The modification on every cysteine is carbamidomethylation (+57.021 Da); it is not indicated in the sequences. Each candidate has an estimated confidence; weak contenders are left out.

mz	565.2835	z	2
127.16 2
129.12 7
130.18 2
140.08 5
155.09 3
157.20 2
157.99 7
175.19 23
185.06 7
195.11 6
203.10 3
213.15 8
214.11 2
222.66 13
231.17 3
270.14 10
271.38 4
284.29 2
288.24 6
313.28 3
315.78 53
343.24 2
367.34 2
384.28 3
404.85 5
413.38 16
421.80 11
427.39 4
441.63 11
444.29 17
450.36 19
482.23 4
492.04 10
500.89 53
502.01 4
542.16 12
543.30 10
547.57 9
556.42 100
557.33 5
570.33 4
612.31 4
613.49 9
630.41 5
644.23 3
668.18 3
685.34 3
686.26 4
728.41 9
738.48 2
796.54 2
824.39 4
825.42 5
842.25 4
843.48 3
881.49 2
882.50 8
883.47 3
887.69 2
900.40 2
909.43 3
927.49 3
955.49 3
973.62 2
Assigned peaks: y(1)-H2O+ at 157.20, y(1)+ at 175.19, a(2)+ at 203.10, b(2)-H2O+ at 213.15, b(2)+ at 231.17, b(3)-H2O+ or y(2)-H2O+ at 270.14, y(5)++ at 315.78, b(4)-H2O+ at 367.34, y(7)++ or b(8)++ at 421.80, y(3)-NH3+ at 427.39, y(3)+ at 444.29, y(8)++ at 450.36, b(5)-H2O+ at 482.23, y(9)-H2O++ at 492.04, y(9)++ at 500.89, precursor-H2O++ at 556.42, y(5)-H2O+ at 612.31, y(5)-NH3+ at 613.49, y(5)+ at 630.41, b(7)+ at 686.26, y(6)-NH3+ at 728.41, y(8)-H2O+ at 881.49, y(8)-NH3+ at 882.50, y(8)-NH3+ isotope at 883.47, b(9)+ at 955.49
Match: ETGPDADRLR
Estimated probability: 99%
Modified residues: none | Calculated monoisotopic mass: 1128.5523 Da | Mass error: +0.1 ppm | Backbone bonds with an ion: 5 of 9

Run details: organism=Mycolicibacterium smegmatis. The protein sample was treated with trypsin for digestion. Measurements were performed with Orbitrap Fusion as the instrument. Fragment m/z values are accurate only to about 0.5.